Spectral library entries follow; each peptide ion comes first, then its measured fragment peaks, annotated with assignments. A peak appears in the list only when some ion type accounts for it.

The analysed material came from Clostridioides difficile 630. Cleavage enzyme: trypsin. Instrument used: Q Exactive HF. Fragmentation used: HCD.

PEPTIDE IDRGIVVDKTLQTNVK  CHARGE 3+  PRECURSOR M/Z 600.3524
129.103 (1.00) y_1-H2O
130.087 (0.30) y_1-NH3
147.113 (0.34) y_1
187.145 (0.11) internal TL-CO
197.129 (0.05) internal TL-H2O
201.124 (0.07) a_2
215.139 (0.07) internal TL
216.098 (0.05) internal TN
216.134 (0.07) internal DK-CO
229.118 (0.05) b_2
244.129 (0.13) internal DK
246.180 (0.04) y_2
343.198 (0.06) y_3-NH3
360.227 (0.13) y_3
461.271 (0.12) y_4
527.326 (0.11) a_5
549.318 (0.11) b_10^2
555.328 (0.20) b_5
572.311 (0.05) y_5-NH3
589.330 (0.12) y_5
594.682 (0.05) precursor-NH3^3
626.401 (0.14) a_6
654.393 (0.43) b_6
702.415 (0.28) y_6
725.469 (0.12) a_7
753.464 (0.32) b_7
803.461 (0.35) y_7
868.488 (0.50) b_8
996.585 (0.13) b_9
1046.585 (0.06) y_9
Confidence: 0.99

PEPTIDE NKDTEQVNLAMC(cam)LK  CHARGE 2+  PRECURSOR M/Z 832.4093
129.103 (1.00) y_1-H2O
130.087 (0.19) y_1-NH3
133.043 (0.11) Imm-C(cam)
147.113 (0.27) y_1
225.137 (0.11) b_2-H2O
226.119 (0.67) b_2-NH3
228.135 (0.05) internal QV
243.145 (0.39) b_2
260.197 (0.21) y_2
340.161 (0.11) b_3-H2O
341.144 (0.07) b_3-NH3
358.172 (0.38) b_3
420.228 (0.65) y_3
441.210 (0.06) b_4-H2O
459.220 (0.06) b_4
551.269 (0.51) y_4
557.279 (0.07) b_10^2
588.263 (0.11) b_5
622.308 (0.60) y_5
716.321 (0.08) b_6
735.391 (0.20) y_6
775.389 (0.11) y_13^2
815.393 (0.19) b_7
823.897 (0.11) precursor-NH3^2
849.430 (0.62) y_7
948.503 (0.44) y_8
1042.517 (0.06) b_9
1059.533 (0.11) y_9-NH3
1076.559 (0.42) y_9
1205.593 (0.33) y_10
1306.642 (0.49) y_11
1404.639 (0.09) b_12
1421.689 (0.70) y_12
Confidence: 0.99

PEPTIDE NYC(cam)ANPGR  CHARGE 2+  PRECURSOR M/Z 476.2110
133.043 (0.10) Imm-C(cam)
136.076 (0.63) Imm-Y
175.120 (0.13) y_1
232.077 (0.04) internal C(cam)A
250.119 (0.71) a_2
278.113 (0.10) b_2
312.166 (0.20) y_3-NH3
329.193 (0.29) y_3
426.211 (0.08) y_4-NH3
438.145 (0.03) b_3
443.237 (0.22) y_4
514.273 (0.53) y_5
657.276 (0.08) y_6-NH3
674.303 (1.00) y_6
Confidence: 0.99

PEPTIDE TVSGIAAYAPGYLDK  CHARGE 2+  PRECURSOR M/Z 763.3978
129.103 (0.10) y_1-H2O
136.076 (0.10) Imm-Y
147.113 (0.06) y_1
173.129 (0.67) a_2
201.124 (0.31) b_2
226.119 (0.04) internal APG
258.145 (0.12) internal SGI
262.139 (0.06) y_2
318.146 (0.15) internal PGY
327.167 (0.16) b_4-H2O
329.181 (0.06) internal SGIA
332.161 (0.08) internal YAP
345.178 (0.10) b_4
375.225 (0.09) y_3
431.228 (0.09) internal PGYL
440.252 (0.08) b_5-H2O
511.293 (0.07) b_6-H2O
538.286 (0.05) y_4
546.256 (0.23) internal PGYLD
595.306 (0.04) y_5
674.358 (0.08) y_6-H2O
692.362 (1.00) y_6
926.462 (0.28) y_8
997.498 (0.23) y_9
1068.534 (0.42) y_10
1238.635 (0.04) y_12
1325.678 (0.13) y_13
Confidence: 0.99

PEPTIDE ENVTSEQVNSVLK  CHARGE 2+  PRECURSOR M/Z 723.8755
102.056 (0.05) a_1
129.102 (0.16) y_1-H2O
130.086 (0.05) y_1-NH3
147.113 (0.18) y_1
171.076 (0.06) internal TS-H2O
189.088 (0.04) internal TS
199.071 (0.15) internal SE-H2O
201.123 (0.17) internal VT
216.099 (0.06) a_2
217.081 (0.04) internal SE
226.083 (0.69) b_2-H2O
227.065 (0.04) b_2-NH3
244.093 (1.00) b_2
260.197 (0.22) y_2
301.150 (0.04) internal VNS
325.151 (0.29) b_3-H2O
343.161 (0.17) b_3
426.200 (0.24) b_4-H2O
444.210 (0.14) b_4
446.191 (0.07) internal TSEQ
446.298 (0.13) y_4
560.339 (0.33) y_5
659.406 (0.30) y_6
770.444 (0.14) y_7-NH3
787.466 (0.34) y_7
916.515 (0.35) y_8
985.529 (0.04) y_9-H2O
986.525 (0.06) y_9-NH3
1003.542 (0.87) y_9
1087.560 (0.05) y_10-NH3
1104.590 (0.94) y_10
1203.666 (0.19) y_11
Confidence: 0.99